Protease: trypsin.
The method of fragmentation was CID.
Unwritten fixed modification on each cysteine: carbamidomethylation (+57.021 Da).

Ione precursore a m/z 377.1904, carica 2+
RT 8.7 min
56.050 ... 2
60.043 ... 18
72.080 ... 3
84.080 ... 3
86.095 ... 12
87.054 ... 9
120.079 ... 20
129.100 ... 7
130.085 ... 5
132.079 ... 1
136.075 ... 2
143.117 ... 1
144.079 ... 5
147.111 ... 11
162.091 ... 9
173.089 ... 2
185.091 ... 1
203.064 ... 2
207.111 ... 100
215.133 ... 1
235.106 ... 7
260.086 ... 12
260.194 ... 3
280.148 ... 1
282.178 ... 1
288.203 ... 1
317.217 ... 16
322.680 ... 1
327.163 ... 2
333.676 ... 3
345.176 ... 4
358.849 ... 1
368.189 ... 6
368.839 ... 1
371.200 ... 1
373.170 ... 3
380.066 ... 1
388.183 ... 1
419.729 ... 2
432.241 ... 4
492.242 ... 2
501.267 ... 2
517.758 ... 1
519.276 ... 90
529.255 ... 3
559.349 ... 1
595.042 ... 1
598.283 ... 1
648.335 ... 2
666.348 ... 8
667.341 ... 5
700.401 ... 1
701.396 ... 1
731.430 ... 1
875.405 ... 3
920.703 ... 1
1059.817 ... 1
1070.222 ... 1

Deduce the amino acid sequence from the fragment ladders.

The precursor ion (m/z 377.1904, charge 2+) has a neutral mass of 752.366 Da.

y series, read from the C-terminus, starting from water plus a proton (19.018):
y1 147.111: +128.093 = K
y2 260.194: +113.083 = L/I
y3 317.217: +57.023 = G
y4 432.241: +115.024 = D
y5 519.276: +87.035 = S
y6 666.348: +147.072 = F
Delta (MH+ - last y): 87.03 = S

The matched peptide is SFSDGLK, calculated mass 752.370 Da. The masses do not tell L from I, so that choice is not read from the ladders.

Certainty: 99%
Interpreted peaks: 147.111 y1 | 260.194 y2 | 317.217 y3 | 432.241 y4 | 519.276 y5 | 666.348 y6 | 333.676 y6++ | 235.106 b2 | 129.100 y1-H2O | 130.085 y1-NH3 | 501.267 y5-H2O | 648.335 y6-H2O | 60.043 a1 | 207.111 a2 | 368.189 precursor-H2O++ | 203.064 int. SD | 260.086 int. SDG | 373.170 int. SDGL | 84.080 imm. K-NH3 | 86.095 imm. L/I | 120.079 imm. F